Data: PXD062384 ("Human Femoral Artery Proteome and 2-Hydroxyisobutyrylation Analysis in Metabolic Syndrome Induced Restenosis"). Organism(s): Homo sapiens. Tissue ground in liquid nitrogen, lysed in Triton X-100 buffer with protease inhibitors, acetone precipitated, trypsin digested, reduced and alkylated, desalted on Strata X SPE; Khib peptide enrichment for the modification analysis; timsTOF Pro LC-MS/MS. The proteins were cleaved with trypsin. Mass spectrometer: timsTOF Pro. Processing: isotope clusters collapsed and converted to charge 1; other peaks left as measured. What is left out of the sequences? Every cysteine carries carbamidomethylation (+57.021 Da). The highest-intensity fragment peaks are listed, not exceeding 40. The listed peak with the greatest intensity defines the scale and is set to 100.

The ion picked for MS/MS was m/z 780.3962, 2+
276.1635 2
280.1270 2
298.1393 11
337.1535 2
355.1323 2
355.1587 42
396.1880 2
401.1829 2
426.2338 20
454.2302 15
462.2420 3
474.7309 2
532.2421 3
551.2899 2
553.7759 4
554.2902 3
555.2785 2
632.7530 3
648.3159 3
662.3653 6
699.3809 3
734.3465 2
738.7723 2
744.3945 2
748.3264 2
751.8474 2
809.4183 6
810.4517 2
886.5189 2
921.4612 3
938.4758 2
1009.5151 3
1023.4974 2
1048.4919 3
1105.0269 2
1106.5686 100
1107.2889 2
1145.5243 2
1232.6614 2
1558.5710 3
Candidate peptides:
1. [Delta:H(2)C(2)]-AEAGVPAEFSIWTR (prob. 0.90)
Calculated mass: 1558.7780 Da; Intensity explained: 82%; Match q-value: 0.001; Protein: Filamin-A (FLNA, P21333); Protein positions: 2251-2264; Stretches of unproven order: A1-A3, S10-I11, T13-R14
Marked peaks: 276.1635 -> y_2 | 462.2420 -> y_3 | 662.3653 -> y_5 | 809.4183 -> y_6 | 938.4758 -> y_7 | 1009.5151 -> y_8 | 1106.5686 -> y_9 | 553.7759 -> y_9 2+ | 298.1393 -> b_3 | 355.1587 -> b_4 | 454.2302 -> b_5 | 551.2899 -> b_6 | 921.4612 -> y_7-NH3 | 280.1270 -> b_3-H2O | 337.1535 -> b_4-H2O | 426.2338 -> a_5 | 532.2421 -> internal PAEFS